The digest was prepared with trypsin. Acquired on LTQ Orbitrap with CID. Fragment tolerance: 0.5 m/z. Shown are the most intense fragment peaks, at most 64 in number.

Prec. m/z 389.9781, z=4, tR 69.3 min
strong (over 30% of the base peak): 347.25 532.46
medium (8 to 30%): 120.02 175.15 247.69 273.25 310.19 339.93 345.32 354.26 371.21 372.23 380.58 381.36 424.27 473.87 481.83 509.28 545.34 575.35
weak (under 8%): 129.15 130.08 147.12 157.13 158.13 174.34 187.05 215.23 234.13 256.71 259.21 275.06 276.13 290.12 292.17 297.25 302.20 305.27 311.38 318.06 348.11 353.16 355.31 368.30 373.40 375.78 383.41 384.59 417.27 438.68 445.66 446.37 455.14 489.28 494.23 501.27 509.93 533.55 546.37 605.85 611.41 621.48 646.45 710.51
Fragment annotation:
120.02 → imm(F)
175.15 → y1+
247.69 → y4++
290.12 → y2+
339.93 → y10+++
347.25 → y3+
424.27 → y8++
473.87 → y9++
481.83 → y14+++
494.23 → y4+
509.28 → y10++
532.46 → b12++
611.41 → b7+
710.51 → b8+
Suggested sequence: GGLKIAAVKAPGFGDR (prob. 99%)
Modifications: none
Calculated mass: 1555.8835 Da
Share of listed intensity explained: 45%
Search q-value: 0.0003
Observed mass: 1555.883 Da